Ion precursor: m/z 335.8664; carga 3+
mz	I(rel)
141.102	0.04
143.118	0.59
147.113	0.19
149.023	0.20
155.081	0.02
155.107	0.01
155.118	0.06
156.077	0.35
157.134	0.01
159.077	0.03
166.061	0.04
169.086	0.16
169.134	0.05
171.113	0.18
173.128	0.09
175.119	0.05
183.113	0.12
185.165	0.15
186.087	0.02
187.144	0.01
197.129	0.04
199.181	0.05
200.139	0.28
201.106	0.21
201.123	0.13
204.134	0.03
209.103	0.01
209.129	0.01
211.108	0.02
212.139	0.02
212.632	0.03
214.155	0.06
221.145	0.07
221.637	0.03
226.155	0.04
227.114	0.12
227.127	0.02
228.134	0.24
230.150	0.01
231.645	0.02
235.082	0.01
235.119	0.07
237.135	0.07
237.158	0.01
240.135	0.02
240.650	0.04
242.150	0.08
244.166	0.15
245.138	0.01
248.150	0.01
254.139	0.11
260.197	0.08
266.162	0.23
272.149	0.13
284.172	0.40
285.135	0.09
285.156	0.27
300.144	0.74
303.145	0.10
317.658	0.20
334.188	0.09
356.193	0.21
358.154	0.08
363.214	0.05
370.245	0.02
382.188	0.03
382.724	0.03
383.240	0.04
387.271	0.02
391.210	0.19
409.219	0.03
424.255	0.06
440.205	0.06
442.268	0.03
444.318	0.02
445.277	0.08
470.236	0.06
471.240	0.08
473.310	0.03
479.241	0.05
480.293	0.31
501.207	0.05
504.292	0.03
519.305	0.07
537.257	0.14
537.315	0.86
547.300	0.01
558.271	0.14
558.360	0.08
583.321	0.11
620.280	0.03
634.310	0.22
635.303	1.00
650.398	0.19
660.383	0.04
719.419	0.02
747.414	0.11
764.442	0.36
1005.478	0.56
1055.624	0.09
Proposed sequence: AGINIGPVHK
ID confidence: almost certain, 99%
Mass error: +0.7 ppm
Explained intensity: 30%
Bonds covered: 7 of 9
Source protein: Eukaryotic translation initiation factor 5B (Eif5b, Q05D44)
Taxon: Mus musculus
Cleavage: one end was not made by the enzyme
Fragment ions:
147.113: y(1)
284.172: y(2)
383.240: y(3)
480.293: y(4)
240.650: y(4)²⁺
537.315: y(5)
650.398: y(6)
764.442: y(7)
382.724: y(7)²⁺
242.150: b(3)
356.193: b(4)
266.162: y(2)-H2O
747.414: y(7)-NH3
214.155: a(3)
285.156: internal-GIN
334.188: internal-PVH
391.210: internal-GPVH

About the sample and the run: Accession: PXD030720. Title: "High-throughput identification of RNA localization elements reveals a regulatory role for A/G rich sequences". The sample is from Mus musculus. Conditions of this sample: material: RNA pull-down eluate from differentiated neuronal cell lysate; extract: desthiobiotinylated RNA affinity purification. The digesting enzyme was trypsin. Which instrument? Q Exactive HF. Charge deconvolution was applied to those fragments whose charge was readable.